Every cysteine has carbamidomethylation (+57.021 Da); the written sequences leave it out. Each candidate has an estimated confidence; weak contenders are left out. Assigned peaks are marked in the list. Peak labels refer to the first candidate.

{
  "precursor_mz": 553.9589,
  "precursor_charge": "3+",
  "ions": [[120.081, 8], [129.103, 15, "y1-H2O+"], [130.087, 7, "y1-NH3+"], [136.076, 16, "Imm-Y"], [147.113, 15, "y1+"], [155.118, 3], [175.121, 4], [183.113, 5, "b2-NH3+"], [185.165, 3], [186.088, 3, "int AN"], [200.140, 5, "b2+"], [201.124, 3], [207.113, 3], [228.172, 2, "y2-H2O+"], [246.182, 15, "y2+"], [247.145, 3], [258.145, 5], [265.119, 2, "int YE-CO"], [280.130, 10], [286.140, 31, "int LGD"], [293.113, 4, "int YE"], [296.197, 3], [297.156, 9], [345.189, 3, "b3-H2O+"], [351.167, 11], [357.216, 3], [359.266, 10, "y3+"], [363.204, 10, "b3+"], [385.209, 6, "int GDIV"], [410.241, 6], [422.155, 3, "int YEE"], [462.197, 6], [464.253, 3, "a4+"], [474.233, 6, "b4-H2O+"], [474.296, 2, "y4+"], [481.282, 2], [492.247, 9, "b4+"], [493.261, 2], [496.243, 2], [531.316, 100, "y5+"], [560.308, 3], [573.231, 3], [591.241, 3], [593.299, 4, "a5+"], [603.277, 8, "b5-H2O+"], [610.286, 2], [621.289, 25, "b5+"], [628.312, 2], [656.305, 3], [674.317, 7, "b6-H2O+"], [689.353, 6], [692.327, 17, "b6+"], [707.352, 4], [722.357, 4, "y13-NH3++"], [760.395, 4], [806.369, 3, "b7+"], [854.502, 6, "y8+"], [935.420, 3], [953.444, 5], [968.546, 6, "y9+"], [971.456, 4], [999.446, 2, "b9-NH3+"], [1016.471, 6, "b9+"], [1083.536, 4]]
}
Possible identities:
- KAYEEAND[-18.0106]LLGDIVK | high
Modified residues: dehydration on D8; Elemental formula: C74H118N18O25; Calculated monoisotopic mass: 1658.8516 Da; Mass error: +2.0 ppm; Matched intensity: 73%; Cleavages seen: 12 of 14; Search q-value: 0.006; Protein: Pyruvate carboxylase (SMACR_05967, A0A8S8ZUM7); Neutral mass: 1658.855 Da

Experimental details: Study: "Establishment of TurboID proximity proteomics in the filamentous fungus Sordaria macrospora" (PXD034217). Organism: Sordaria macrospora. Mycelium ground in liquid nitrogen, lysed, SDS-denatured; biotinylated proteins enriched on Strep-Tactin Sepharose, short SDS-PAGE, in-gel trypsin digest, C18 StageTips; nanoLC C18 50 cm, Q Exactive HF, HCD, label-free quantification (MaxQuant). Sample conditions: material: mycelium; medium: Sordaria Westergaard's medium with 50 nM biotin and 40 mg/L arginine; time: 4 days growth; treatment: biotin boost 10 µM, 30 min; extract: biotin affinity purification (Strep-Tactin). Cleaved with trypsin. The instrument in this experiment was Q Exactive HF. Multiply charged fragments may be listed at their singly charged m/z, since the data were charge-deconvoluted.